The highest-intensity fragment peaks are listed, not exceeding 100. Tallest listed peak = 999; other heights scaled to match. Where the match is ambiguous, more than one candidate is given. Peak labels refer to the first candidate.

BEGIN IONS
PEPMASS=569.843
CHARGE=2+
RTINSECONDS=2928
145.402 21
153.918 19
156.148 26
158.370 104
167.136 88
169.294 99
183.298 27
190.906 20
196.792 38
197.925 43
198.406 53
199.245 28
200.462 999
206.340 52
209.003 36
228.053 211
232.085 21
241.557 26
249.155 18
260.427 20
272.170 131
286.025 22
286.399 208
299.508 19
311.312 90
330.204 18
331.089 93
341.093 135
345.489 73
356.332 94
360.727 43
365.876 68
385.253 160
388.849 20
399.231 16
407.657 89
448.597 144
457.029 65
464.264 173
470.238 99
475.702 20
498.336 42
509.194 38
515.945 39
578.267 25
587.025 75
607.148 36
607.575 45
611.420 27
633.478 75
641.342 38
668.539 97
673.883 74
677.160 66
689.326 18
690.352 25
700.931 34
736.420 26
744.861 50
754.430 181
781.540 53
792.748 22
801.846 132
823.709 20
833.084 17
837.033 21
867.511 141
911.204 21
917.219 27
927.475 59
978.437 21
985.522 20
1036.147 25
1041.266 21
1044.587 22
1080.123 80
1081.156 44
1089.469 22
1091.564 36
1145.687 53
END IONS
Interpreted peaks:
272.170,y(2)
385.253,y(3)
498.336,y(4)
611.420,y(5)
641.342,b(6)
736.420,b(7)-H2O
754.430,b(7)
867.511,b(8)
Best candidate: AVLN[Deamidated]EILIPR
Posterior probability: 40%
Other candidates: none
Measured neutral mass: 1137.671 Da

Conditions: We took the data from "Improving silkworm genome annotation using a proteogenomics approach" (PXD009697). The sample comes from Bombyx mori. Proteogenomic reannotation of the silkworm genome using about 9.8 million mass spectra pooled from earlier proteomics analyses of many silkworm tissues (silk glands, gonads, head, brain, endocrine glands, hemolymph, fat body, embryo) of domestic silkworm and posterior silk gland of wild silkworm. Spectra were searched to find new genes, splice variants and corrected gene models. Enzyme: trypsin. Spectrometer: LTQ Orbitrap.